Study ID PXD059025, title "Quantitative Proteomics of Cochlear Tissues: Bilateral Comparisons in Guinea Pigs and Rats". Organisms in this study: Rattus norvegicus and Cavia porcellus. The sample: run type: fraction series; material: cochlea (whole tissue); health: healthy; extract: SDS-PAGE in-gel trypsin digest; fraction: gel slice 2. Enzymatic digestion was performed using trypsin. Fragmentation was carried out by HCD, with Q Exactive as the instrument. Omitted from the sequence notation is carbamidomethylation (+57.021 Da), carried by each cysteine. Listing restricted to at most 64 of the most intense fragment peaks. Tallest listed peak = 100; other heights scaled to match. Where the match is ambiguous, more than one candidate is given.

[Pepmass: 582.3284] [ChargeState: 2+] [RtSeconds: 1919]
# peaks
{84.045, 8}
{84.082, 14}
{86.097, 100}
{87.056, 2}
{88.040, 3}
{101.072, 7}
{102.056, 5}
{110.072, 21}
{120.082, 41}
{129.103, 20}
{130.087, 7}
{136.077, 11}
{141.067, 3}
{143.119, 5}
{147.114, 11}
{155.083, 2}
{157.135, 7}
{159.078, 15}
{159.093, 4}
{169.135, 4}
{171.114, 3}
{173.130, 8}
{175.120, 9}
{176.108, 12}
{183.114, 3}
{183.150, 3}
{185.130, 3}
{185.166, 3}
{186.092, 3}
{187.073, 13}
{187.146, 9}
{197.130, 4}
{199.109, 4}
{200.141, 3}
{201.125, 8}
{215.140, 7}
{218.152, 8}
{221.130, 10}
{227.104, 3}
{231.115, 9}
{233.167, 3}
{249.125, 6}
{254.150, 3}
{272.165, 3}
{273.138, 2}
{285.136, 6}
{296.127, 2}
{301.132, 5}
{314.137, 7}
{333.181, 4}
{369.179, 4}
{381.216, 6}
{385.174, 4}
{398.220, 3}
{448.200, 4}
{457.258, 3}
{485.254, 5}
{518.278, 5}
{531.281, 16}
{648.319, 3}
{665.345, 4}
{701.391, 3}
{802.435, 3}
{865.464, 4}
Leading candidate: FTITGLPTDAK - near certain, 99%
PTMs: none; Theoretical neutral mass: 1162.6234 Da; Error: +16.2 ppm; Cleavages seen: 7 of 10; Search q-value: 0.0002; Neutral mass: 1162.642 Da; Residues whose order the peaks leave open: F1-T2, G5-L6, P7-T8
Peaks accounted for:
86.10: immonium L/I
120.08: immonium F
129.10: y1-H2O+
531.28: y5+
159.08: int TG
84.08: immonium K-NH3
187.07: int DA
147.11: y1+
221.13: a2+
231.12: b2-H2O+
187.15: int TI-CO
201.13: y2-NH3+
218.15: y2+
130.09: y1-NH3+
314.14: int PTD
215.14: int TI
249.13: b2+
143.12: int GL-CO
385.17: int PTDA
197.13: int TI-H2O
199.11: int PT
333.18: y3+
272.17: int ITG
254.15: int ITG-H2O
171.11: int GL
802.44: y8+
200.14: y2-H2O+
701.39: y7+
141.07: int TG-H2O
88.04: immonium D
296.13: int PTD-H2O